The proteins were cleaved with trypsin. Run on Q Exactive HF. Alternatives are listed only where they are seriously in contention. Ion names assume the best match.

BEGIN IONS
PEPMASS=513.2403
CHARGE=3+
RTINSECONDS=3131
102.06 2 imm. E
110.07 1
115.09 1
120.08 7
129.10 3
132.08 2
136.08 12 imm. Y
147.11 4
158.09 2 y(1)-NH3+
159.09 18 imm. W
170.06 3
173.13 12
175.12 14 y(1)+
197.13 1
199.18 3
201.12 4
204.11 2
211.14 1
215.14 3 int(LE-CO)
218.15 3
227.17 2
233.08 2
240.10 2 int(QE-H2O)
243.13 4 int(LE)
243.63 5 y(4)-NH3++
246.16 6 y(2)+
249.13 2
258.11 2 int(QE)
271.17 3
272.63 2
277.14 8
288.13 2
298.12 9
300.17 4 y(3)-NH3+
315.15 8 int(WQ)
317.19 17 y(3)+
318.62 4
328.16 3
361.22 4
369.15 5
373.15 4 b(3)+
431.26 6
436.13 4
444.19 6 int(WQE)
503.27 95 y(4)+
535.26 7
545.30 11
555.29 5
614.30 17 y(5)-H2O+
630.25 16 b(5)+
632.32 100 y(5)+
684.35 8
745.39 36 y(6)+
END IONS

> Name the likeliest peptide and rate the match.
ADWQEYLEWAAR
Certainty: 0.99

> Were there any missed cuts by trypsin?
Count: 0.